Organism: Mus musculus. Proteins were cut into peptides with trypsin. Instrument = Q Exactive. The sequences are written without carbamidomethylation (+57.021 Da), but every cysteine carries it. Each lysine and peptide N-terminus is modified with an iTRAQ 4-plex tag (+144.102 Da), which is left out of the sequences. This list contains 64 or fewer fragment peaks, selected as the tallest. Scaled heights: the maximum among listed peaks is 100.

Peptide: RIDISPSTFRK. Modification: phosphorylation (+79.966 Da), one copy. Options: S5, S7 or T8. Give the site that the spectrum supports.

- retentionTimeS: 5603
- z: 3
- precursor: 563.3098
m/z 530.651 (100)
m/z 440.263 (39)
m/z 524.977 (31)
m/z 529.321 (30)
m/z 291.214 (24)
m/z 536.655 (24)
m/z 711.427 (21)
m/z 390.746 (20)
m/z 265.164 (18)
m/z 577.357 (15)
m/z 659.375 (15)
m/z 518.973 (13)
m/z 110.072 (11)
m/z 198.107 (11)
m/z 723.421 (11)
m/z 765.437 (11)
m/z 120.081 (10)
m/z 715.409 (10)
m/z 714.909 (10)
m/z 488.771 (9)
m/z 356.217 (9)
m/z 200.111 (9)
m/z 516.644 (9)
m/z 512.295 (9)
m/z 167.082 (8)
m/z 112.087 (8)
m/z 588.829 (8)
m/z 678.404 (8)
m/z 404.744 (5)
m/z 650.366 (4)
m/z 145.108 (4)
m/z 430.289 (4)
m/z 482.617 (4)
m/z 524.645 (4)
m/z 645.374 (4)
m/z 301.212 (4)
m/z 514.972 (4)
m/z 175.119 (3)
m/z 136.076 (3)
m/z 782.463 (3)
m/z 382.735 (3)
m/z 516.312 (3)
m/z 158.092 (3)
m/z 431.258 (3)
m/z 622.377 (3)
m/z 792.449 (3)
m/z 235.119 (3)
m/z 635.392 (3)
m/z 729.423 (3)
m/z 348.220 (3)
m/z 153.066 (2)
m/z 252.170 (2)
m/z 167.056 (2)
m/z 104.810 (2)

Ion evidence (y6^2 at 440.263 and y5 at 782.463) fits S5, not S7. Fits S5, not T8: y4^2 at 348.220, y6^2 at 440.263 and y5 at 782.463. Modification site S5, peptide RIDIS(+79.97)PSTFRK.

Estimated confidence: near certain, 99%
Fragment assignments: 112.087: imm R-NH3, 120.081: imm F, 145.108: intact tag, 265.164: b3^2, 291.214: y1, 301.212: b1, 348.220: y4^2, 356.217: b5-H3PO4^2, 382.735: y5-H2O^2, 404.744: b6-H3PO4^2, 430.289: y2-NH3, 431.258: y6-H2O^2, 440.263: y6^2, 512.295: b3-NH3, 529.321: b3, 530.651: prec-H3PO4^3, 577.357: y3-NH3, 588.829: y9-H3PO4^2, 645.374: y10-H3PO4^2, 650.366: b10-H3PO4^2, 678.404: y4-NH3, 711.427: b5-H3PO4, 765.437: y5-NH3, 782.463: y5